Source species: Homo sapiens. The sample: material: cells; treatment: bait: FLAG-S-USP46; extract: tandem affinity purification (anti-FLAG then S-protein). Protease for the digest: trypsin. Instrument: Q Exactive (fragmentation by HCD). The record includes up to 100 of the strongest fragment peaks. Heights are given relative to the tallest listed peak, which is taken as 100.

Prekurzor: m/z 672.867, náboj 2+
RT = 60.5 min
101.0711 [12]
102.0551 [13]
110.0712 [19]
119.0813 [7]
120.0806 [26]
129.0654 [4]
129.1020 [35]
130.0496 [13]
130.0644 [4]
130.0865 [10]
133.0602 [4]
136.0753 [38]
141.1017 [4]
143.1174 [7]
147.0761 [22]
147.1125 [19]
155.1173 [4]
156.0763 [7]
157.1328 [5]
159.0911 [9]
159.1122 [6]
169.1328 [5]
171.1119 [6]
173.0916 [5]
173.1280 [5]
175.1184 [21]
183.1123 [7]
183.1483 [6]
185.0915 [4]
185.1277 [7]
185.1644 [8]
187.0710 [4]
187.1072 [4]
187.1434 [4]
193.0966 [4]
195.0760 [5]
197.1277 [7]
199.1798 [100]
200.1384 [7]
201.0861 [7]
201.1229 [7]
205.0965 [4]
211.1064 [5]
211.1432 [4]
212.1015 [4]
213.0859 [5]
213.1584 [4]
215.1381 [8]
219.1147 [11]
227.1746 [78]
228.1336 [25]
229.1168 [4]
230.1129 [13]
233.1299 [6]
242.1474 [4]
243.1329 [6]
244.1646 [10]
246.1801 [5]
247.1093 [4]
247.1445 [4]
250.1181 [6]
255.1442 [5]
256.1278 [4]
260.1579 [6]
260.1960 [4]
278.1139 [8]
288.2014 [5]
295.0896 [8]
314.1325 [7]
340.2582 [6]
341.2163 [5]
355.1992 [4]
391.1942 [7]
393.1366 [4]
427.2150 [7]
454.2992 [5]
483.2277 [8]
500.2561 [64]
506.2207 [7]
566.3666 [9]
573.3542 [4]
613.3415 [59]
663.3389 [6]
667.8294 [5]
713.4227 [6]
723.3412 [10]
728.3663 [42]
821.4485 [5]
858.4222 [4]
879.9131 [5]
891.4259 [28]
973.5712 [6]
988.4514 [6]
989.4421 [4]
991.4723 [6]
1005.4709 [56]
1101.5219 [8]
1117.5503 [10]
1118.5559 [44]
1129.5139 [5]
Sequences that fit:
#1 LIINYDLPNNR: confident, 99%
Mods: none
Formula: C60H97N17O18
Calculated monoisotopic mass: 1343.7197 Da
Bond coverage: 7 of 10
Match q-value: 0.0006
Source protein: Eukaryotic initiation factor 4A-III (EIF4A3, P38919)
Neutral mass: 1343.719 Da
Peptide ends: one end was not made by the enzyme
Order taken from the database: P8-N10
Labelled peaks:
199.1798 a2
227.1746 b2
500.2561 y4
613.3415 y5
1005.4709 y8
1118.5559 y9
728.3663 y6
136.0753 imm. Y
891.4259 y7
228.1336 internal IN
175.1184 y1
483.2277 y4-NH3
278.1139 internal NY
1101.5219 y9-NH3
201.1229 internal DL-CO
200.1384 internal IN-CO
506.2207 internal INYD
391.1942 internal INY
988.4514 y8-NH3
183.1483 internal LP-CO
340.2582 b3
250.1181 internal NY-CO
341.2163 internal IIN
454.2992 b4
211.1432 internal LP
212.1015 internal PN
229.1168 internal DL
393.1366 internal NYD